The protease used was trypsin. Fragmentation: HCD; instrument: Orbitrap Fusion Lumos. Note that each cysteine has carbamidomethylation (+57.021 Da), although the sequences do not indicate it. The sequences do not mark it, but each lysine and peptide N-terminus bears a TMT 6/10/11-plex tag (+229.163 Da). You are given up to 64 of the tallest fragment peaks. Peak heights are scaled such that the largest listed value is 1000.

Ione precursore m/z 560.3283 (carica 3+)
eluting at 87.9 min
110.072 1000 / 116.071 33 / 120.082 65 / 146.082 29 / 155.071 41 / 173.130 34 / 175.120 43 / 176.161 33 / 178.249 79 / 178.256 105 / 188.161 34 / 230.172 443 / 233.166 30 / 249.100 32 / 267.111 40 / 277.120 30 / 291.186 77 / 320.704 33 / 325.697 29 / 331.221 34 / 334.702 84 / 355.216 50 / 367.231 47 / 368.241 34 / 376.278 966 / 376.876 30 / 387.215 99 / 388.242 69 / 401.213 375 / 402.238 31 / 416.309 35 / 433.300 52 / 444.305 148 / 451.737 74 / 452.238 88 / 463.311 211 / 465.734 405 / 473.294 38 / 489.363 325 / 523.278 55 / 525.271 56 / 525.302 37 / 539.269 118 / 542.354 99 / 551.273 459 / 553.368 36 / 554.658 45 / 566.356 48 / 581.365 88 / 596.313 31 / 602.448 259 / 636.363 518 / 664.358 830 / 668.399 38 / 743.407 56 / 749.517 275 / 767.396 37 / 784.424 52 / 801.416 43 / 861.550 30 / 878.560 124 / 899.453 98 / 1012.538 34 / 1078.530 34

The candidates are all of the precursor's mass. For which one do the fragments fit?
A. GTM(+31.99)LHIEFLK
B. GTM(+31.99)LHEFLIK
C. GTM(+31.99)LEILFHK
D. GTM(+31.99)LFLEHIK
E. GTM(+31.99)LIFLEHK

B; GTM(+31.99)LHEFLIK.

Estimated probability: 90%
Fragment assignments:
y1: 376.278
y2: 489.363
y3: 602.448
y4: 749.517
y5: 878.560
b2: 388.242
b3: 551.273
b4: 664.358
b5: 801.416
b5²⁺: 401.213
b6²⁺: 465.734
b7²⁺: 539.269
a3: 523.278
a4: 636.363
parent-NH3³⁺: 554.658
internal HE-H2O: 249.100
internal HE: 267.111
internal EF: 277.120
immonium H: 110.072
immonium F: 120.082
tag ion: 230.172